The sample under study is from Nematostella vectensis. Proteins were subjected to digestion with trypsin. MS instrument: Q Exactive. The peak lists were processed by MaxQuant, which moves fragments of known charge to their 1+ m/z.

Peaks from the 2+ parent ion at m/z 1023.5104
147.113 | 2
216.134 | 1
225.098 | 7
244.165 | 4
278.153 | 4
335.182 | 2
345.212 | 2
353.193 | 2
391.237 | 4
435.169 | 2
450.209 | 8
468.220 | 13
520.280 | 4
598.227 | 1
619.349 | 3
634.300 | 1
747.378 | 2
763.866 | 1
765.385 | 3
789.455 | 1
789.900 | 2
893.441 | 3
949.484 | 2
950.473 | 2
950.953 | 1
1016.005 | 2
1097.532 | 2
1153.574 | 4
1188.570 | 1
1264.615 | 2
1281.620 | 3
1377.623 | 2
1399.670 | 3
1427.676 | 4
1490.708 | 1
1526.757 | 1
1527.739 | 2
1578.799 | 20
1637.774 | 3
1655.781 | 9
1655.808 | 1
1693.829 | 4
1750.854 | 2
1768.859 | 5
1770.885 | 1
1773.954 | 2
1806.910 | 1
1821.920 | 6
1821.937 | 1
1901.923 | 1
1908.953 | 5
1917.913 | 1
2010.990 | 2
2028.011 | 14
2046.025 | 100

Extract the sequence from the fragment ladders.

Precursor record: m/z 1023.5104 | charge 2+ | neutral mass 2045.006 Da.

y ladder as read from the C-terminus, with water plus a proton (19.018) as the base:
y1 147.113: +128.095 = K
y2 278.153: +131.040 = M
y3 391.237: +113.084 = L/I
y4 520.280: +129.043 = E
y5 619.349: +99.069 = V
y7 789.455: +170.106 = tentatively A + V, or G + L/I, order unknown
y8 949.484: +160.029 = C(+57.02)
y10 1153.574: +204.090 = tentatively F + G, order unknown
y11 1281.620: +128.046 = Q
y ion 1578.799: +297.179 = an unassigned stretch
y ion 1693.829: +115.030 = D
y ion 1821.920: +128.091 = K
y ion 1908.953: +87.033 = S
From the last y ion to the whole peptide (MH+): 137.06 = H

b series, reading in from the N-terminus, initial value a proton (1.007):
b2 225.098: +224.091 = tentatively H + S, order unknown
b3 353.193: +128.095 = K
b4 468.220: +115.027 = D
b ion 765.385: +297.165 = an unassigned stretch
b ion 893.441: +128.056 = Q
b ion 950.473: +57.032 = G
b ion 1097.532: +147.059 = F
b ion 1427.676: +330.144 = an unassigned stretch
b ion 1655.781: +228.105 = tentatively D + L/I, or E + V, or M + P, or N + N, order unknown
b ion 1768.859: +113.078 = L/I
Whole peptide (MH+, less water) minus the last b ion: 259.14 = tentatively K + M, order unknown

Putting the steps together: HSKD[297.165]QGFC[Carbamidomethyl][170.106]VELMK. This is not a full sequence. L stands for leucine or isoleucine, which have the same mass.

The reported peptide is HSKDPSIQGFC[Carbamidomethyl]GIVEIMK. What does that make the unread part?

297.165 Da is PSI, whose residues add up to 297.169.
170.106 Da is GI, whose residues add up to 170.106.
Peptide mass: 2045.007 Da (calculated).

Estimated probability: 99%
Peaks accounted for: 147.113 is y1 | 278.153 is y2 | 391.237 is y3 | 520.280 is y4 | 619.349 is y5 | 789.455 is y7 | 949.484 is y8 | 1153.574 is y10 | 1281.620 is y11 | 1578.799 is y14 | 789.900 is y14²⁺ | 1693.829 is y15 | 1821.920 is y16 | 1908.953 is y17 | 225.098 is b2 | 353.193 is b3 | 468.220 is b4 | 765.385 is b7 | 893.441 is b8 | 950.473 is b9 | 1097.532 is b10 | 1427.676 is b13 | 763.866 is b14²⁺ | 1655.781 is b15 | 1768.859 is b16 | 1264.615 is y11-NH3 | 335.182 is b3-H2O | 450.209 is b4-H2O | 634.300 is b6-H2O | 747.378 is b7-H2O | 1637.774 is b15-H2O | 1750.854 is b16-H2O | 1399.670 is a13 | 2046.025 is precursor | 216.134 is internal-SK